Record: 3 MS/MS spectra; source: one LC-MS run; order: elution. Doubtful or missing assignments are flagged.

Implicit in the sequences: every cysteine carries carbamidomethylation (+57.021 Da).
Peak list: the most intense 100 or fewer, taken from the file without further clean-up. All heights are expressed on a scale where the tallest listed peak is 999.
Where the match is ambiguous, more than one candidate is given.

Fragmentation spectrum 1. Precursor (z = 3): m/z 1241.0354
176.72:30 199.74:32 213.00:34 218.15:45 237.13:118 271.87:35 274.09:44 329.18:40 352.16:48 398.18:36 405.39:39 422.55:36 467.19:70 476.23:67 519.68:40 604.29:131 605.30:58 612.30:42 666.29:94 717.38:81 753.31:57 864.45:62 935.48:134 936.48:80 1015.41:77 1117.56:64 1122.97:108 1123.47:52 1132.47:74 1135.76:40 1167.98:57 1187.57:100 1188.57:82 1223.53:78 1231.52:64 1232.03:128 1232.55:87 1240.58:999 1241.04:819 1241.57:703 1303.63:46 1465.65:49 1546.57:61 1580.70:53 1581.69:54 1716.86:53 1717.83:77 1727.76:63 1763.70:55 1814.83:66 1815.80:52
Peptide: unassigned

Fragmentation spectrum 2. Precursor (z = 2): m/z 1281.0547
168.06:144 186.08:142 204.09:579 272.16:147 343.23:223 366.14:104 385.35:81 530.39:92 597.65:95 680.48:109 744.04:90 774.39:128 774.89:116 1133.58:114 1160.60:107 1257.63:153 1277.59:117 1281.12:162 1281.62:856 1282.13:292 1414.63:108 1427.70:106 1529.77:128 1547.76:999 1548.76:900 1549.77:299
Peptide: unassigned

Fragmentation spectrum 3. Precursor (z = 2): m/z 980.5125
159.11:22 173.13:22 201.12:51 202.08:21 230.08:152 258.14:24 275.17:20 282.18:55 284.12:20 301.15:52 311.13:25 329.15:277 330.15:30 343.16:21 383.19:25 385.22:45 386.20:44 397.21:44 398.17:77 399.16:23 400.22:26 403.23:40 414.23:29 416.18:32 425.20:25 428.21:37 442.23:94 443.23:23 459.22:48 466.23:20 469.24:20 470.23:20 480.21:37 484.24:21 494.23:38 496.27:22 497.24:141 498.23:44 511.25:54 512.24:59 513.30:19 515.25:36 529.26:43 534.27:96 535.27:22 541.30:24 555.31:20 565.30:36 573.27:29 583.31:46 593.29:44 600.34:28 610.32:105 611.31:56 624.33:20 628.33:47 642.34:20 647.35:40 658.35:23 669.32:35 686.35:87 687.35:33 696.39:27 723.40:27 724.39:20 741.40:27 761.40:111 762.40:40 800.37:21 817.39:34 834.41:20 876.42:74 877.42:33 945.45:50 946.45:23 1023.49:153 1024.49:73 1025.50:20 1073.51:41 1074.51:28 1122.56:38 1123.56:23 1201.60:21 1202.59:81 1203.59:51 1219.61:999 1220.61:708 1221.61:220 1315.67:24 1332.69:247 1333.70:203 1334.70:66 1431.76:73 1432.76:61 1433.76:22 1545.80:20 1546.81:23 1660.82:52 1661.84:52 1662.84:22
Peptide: ISVNNVLPVFDNLMQQK at M+1 (90%)
Chemical formula: C87H143N23O26S
Theoretical neutral mass: 1958.0295 Da
Explained intensity: 67%
Bond coverage: 13 of 16
Labelled peaks:
ion	m/z
a2+	173.13
b2+	201.12
int. DN-CO	202.08
int. DN	230.08
y2-NH3+	258.14
y2+	275.17
b3-H2O+	282.18
int. SVN	301.15
int. DNL	343.16
y3-H2O+	385.22
y3-NH3+	386.20
b4-NH3+	397.21
y3+	403.23
b4+	414.23
int. PVFD	459.22
b5-NH3+	511.25
y4+	534.27
y4+ isotope	535.27
int. PVFDN	573.27
y5+	647.35
int. PVFDNL	686.35
int. PVFDNL isotope	687.35
b7-NH3+	723.40
y6+	761.40
y6+ isotope	762.40
y7+	876.42
y7+ isotope	877.42
y8+	1023.49
y8+ isotope	1024.49
y8+ 2nd isotope	1025.50
y9+	1122.56
y9+ isotope	1123.56
y10-H2O+	1201.60
y10-NH3+	1202.59
y10-NH3+ isotope	1203.59
y10+	1219.61
y10+ isotope	1220.61
y10+ 2nd isotope	1221.61
y11-NH3+	1315.67
y11+	1332.69
y11+ isotope	1333.70
y11+ 2nd isotope	1334.70
y12+	1431.76
y12+ isotope	1432.76
y12+ 2nd isotope	1433.76
y13+	1545.80
y13+ isotope	1546.81

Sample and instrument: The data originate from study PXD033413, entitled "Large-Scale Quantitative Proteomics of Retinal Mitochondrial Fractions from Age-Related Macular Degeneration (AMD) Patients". The biological source of the sample is Homo sapiens. Conditions of this sample: material: retinal pigment epithelium, organelle-enriched fraction; clinical group: no AMD (Minnesota Grading System stage 1). The digesting enzyme was trypsin. The measurements were made on Orbitrap Fusion Lumos.